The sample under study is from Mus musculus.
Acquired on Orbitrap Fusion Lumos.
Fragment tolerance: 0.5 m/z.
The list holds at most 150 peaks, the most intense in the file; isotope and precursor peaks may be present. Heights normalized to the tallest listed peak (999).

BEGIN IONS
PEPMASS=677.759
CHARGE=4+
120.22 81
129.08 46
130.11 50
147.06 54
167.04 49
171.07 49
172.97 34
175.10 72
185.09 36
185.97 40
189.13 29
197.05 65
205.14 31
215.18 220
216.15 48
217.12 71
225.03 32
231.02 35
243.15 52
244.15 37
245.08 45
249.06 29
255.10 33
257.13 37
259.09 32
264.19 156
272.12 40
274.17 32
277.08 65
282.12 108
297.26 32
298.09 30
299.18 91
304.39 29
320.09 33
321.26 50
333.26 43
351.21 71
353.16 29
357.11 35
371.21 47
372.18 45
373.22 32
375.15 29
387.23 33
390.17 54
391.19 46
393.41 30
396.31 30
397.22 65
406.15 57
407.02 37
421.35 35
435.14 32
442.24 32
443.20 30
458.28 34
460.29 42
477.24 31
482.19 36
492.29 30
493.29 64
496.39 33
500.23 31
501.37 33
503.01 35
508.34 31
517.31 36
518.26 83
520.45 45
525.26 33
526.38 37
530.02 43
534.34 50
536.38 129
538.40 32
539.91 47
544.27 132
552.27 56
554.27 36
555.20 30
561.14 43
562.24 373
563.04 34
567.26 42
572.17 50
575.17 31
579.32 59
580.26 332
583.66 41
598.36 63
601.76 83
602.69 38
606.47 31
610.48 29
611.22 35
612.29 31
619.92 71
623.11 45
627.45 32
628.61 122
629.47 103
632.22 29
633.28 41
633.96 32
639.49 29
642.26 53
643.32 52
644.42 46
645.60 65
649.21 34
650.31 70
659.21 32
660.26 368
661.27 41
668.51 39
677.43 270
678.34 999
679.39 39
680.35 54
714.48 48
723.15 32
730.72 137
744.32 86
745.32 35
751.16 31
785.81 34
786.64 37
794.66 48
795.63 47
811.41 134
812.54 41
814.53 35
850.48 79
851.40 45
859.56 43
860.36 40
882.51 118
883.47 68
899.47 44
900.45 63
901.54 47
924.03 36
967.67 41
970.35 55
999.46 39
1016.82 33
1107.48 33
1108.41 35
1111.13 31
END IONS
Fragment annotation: y(1) = 175.10, y(2) = 304.39, y(5) = 642.26, b(2) = 243.15, b(3) = 390.17, b(5) = 562.24, y(9)-98 = 970.35, y(10)-98 = 1107.48, b(5)-18 = 544.27, a(2) = 215.18, immonium F = 120.22
Best hit: ELFGDDSEEEGASHHS(+79.97)GSDNHSER
Match probability: 70%
Other contenders: ELFGDDSEEEGASHHSGS(+79.97)DNHSER 25%; ELFGDDSEEEGAS(+79.97)HHSGSDNHSER 5%
The site of the modification is ambiguous.
Species: Mus musculus